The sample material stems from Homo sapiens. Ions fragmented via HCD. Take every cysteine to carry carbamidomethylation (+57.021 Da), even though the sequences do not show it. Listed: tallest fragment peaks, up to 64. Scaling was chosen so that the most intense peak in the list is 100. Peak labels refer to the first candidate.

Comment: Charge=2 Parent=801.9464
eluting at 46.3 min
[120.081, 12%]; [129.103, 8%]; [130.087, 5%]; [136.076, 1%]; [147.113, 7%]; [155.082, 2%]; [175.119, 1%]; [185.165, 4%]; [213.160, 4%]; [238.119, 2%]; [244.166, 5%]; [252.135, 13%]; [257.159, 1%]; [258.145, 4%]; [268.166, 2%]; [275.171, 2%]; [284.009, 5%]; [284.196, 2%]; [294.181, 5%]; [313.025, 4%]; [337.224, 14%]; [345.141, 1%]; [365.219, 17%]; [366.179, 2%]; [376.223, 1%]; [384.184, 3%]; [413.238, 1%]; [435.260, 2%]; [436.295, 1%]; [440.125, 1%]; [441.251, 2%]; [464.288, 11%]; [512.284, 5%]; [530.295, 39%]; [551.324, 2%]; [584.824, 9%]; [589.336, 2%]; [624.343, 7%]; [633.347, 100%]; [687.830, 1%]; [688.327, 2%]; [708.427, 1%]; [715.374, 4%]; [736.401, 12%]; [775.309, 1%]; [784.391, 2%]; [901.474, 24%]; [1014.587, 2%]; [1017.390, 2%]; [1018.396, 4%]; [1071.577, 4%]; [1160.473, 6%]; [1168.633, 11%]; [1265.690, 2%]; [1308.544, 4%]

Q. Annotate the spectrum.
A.
ion	m/z
y1 +K	147.113
y2 +Q	275.171
y3 +T	376.223
y5 +PG	530.295
y7 +GQ	715.374
y9 +VS	901.474
y11 +GI	1071.577
y12 +P	1168.633
y12++	584.824
y13 +P	1265.690
y13++	633.347
b4	435.260
b6 +PG	589.336
y1-H2O	129.103
y1-NH3	130.087
y2-H2O	257.159
y2-NH3	258.145
y5-H2O	512.284
y8-H2O	784.391
y13-H2O++	624.343
int. PG	155.082
int. IV-CO	185.165
int. IV	213.160
int. PPG	252.135
int. PGI	268.166
int. LPPG	365.219
int. PPGIV	464.288

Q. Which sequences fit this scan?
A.
#1 [-17.0265]-QLLPPGIVSGQPGTQK (firm)

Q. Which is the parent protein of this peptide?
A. Interferon regulatory factor 9 (IRF9, Q00978), residues 113 to 128.

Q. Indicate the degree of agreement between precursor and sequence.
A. The deviation from the calculated m/z of 801.9461 is +0.3 ppm.